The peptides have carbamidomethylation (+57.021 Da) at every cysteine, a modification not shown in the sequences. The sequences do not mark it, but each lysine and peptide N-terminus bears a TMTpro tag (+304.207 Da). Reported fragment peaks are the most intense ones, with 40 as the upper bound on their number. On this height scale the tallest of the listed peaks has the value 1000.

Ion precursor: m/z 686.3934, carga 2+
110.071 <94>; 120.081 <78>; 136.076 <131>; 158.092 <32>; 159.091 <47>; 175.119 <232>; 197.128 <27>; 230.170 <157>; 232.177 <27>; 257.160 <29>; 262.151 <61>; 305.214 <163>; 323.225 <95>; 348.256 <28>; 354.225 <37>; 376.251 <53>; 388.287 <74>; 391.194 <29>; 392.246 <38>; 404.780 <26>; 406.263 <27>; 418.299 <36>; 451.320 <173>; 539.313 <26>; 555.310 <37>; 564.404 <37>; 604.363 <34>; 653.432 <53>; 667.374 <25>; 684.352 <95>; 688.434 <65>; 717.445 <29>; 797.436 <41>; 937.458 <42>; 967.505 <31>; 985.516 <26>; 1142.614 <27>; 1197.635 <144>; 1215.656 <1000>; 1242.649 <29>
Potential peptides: {"SYEITSLVR": "confident, 99%"}
Elemental formula: C55[13C]7H103N13[15N]2O19
Theoretical neutral mass: 1370.7730 Da
Mass error: -0.6 ppm
Bonds covered: 6 of 8
Source protein: Sphingomyelin phosphodiesterase 4 (Smpd4, Q6ZPR5)
Measured neutral mass: 1370.772 Da
Residues whose order the peaks leave open: T5-S6, L7-V8
Fragment assignments:
136.076: Y immonium
158.092: y1-17
175.119: y1
257.160: y2-17
305.214: whole tag
392.246: b1
555.310: b2
684.352: b3
688.434: y6
797.436: b4
967.505: b6-18
985.516: b6

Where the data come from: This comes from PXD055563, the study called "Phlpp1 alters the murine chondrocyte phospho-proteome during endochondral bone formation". The biological source of the sample is Mus musculus. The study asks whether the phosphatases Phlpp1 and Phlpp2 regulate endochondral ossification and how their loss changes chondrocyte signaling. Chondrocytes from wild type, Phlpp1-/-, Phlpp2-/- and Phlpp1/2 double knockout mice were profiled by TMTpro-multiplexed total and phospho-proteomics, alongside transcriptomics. Conditions of this sample: material: chondrocytes; extract: total protein (unenriched); fraction: 06. The protein sample was treated with trypsin for digestion. Recorded on Orbitrap Fusion Lumos.